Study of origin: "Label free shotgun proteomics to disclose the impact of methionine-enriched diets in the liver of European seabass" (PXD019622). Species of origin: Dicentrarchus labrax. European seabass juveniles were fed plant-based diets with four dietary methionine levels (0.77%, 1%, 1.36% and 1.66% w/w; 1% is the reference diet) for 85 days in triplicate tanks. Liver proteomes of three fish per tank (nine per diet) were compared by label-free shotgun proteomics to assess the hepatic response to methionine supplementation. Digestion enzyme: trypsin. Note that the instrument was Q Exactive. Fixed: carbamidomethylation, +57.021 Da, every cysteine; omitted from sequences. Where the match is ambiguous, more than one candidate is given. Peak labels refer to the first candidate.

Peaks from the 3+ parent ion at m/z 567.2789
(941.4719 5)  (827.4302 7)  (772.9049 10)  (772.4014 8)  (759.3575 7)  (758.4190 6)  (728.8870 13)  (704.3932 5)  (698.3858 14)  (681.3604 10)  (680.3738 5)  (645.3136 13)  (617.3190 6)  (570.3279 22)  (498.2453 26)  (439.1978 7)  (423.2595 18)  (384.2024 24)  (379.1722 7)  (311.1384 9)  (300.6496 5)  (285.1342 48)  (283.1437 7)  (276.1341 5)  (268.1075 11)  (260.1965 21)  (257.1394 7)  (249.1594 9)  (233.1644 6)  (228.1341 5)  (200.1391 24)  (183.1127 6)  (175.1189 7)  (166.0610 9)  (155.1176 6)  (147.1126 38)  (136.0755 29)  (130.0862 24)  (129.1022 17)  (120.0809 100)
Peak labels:
147.1126: y1 +K
260.1965: y2 +I
423.2595: y3 +Y
570.3279: y4 +F
698.3858: y5 +Q
827.4302: y6 +E
941.4719: y7 +N
285.1342: b2 +FH
384.2024: b3 +V
498.2453: b4 +N
645.3136: b5 +F
759.3575: b6 +N
129.1022: y1-H2O
130.0862: y1-NH3
681.3604: y5-NH3
257.1394: a2
617.3190: a5
276.1341: int QF
283.1437: int FY-CO
311.1384: int FY
439.1978: int QFY
120.0809: Imm-F
136.0755: Imm-Y
Best candidate: FHVNFNNEQFYIK (near certain, 99%)
Molecular formula: C81H110N20O21
Explained intensity: 76%
Bond coverage: 11 of 12
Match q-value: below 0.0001
Protein match: Galectin (lgals2b, A0A8P4G5Y8)
Position in protein: 84-96
Precursor neutral mass: 1698.815 Da
Stretches of unproven order: F1-H2